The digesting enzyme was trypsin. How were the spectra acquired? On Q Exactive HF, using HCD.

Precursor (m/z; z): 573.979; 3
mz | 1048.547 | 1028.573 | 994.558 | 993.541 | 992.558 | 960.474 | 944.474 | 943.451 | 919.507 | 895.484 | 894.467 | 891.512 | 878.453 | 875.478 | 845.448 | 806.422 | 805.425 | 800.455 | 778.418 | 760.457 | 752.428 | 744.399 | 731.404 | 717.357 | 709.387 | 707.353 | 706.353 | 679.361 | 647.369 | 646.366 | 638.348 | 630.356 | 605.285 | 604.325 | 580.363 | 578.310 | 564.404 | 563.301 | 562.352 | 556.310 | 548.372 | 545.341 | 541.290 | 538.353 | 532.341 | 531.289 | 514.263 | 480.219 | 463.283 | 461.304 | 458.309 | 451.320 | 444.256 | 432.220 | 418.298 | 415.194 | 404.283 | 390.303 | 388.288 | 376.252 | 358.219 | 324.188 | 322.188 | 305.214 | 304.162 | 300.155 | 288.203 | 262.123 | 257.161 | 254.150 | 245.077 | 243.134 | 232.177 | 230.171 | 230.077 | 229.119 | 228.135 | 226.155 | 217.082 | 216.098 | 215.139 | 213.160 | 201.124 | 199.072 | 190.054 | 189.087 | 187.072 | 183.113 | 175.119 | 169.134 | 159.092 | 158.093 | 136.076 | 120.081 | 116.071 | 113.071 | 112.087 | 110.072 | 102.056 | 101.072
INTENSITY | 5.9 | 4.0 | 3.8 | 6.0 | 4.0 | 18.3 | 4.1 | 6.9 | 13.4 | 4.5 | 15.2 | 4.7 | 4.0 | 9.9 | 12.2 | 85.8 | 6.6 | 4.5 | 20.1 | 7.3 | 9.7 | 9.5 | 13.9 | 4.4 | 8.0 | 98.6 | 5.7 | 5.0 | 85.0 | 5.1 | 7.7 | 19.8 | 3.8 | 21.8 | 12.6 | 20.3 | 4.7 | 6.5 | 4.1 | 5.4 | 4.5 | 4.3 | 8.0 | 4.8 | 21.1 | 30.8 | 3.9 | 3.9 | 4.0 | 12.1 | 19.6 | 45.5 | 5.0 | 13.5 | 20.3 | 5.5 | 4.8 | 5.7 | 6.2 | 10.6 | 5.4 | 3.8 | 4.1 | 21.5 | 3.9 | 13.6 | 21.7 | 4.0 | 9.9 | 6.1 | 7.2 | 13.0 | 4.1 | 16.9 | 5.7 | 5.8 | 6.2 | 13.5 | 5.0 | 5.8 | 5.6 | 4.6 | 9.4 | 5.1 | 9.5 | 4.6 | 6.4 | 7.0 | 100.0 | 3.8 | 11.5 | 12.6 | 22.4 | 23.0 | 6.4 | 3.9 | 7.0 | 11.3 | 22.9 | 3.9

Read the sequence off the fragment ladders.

The precursor ion at m/z 573.979 carries charge 3+, so its neutral mass is 1718.915 Da.

Reading from the C-terminal end, the y series starts at water plus a proton (19.018):
y1 175.119: +156.101 = R
y2 304.162: +129.043 = E
y3 432.220: +128.058 = Q
y4 531.289: +99.069 = V
y5 630.356: +99.067 = V
y6 744.399: +114.043 = N
y7 845.448: +101.049 = T
y8 960.474: +115.026 = D
Interval from the last y ion to the full peptide (MH+): 759.45 = residues not identified by this step

Take a proton (1.007) as the start and read the b series from the N-terminus:
b1 418.298: +417.291 = L/I with the terminal +304.21
b2 532.341: +114.043 = N
b3 647.369: +115.028 = D
b4 760.457: +113.088 = L/I
b5 875.478: +115.021 = D

(tmtpro)-LNDIDTNVVQER, calculated mass 1718.912 Da, is the peptide that was matched. The ladders do not distinguish L from I.

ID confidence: very strong
Matched peaks:
101.072 imm Q
102.056 imm E
112.087 imm R-NH3
158.093 y1-NH3
175.119 y1
304.162 y2
305.214 cleaved tag
390.303 a1
415.194 y3-NH3
418.298 b1
432.220 y3
514.263 y4-NH3
531.289 y4
532.341 b2
630.356 y5
647.369 b3
744.399 y6
760.457 b4
845.448 y7
875.478 b5
943.451 y8-NH3
960.474 y8